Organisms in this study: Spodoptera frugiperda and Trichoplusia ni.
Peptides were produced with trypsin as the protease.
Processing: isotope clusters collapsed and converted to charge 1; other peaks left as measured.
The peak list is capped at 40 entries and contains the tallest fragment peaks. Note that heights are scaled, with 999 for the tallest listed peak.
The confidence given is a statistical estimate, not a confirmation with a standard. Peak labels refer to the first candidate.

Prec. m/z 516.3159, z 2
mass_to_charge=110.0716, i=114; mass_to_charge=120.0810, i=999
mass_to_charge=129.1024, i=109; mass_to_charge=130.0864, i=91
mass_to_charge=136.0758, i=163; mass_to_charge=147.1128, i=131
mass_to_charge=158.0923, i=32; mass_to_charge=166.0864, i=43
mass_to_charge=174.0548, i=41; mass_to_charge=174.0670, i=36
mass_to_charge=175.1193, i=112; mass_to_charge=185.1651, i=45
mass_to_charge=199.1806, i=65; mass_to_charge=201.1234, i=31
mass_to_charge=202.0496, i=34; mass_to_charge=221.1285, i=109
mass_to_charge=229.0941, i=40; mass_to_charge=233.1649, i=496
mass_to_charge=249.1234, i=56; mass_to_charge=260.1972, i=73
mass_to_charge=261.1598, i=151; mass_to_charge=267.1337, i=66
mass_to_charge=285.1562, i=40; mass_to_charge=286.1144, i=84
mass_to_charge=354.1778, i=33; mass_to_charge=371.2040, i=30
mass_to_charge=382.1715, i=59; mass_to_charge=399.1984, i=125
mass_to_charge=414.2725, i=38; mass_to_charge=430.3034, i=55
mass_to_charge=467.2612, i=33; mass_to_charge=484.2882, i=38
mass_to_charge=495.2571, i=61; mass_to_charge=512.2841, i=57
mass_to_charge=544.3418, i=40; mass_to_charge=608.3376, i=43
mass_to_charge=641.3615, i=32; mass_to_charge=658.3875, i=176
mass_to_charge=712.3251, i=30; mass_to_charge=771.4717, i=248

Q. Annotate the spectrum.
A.
- y1, 147.1128
- y2, 260.1972
- y4, 430.3034
- y5, 544.3418
- y6, 658.3875
- y7, 771.4717
- b2, 261.1598
- y1-H2O, 129.1024
- y1-NH3, 130.0864
- y6-NH3, 641.3615
- a2, 233.1649
- int NN, 229.0941
- int NGL, 285.1562
- int NNG, 286.1144
- int INNG, 399.1984
- F immonium, 120.0810

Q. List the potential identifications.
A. FLINNGLIK (99%)

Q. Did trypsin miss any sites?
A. No.

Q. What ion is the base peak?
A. For m/z 120.0810, the assignment is F immonium: the immonium ion of phenylalanine.

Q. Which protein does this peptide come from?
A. Peroxisomal ATPase PEX1 (SFRICE_009991, A0A2H1W6M7, Spodoptera frugiperda), residues 360 to 368 (shared; other genes: 2).

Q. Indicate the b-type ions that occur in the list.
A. b2.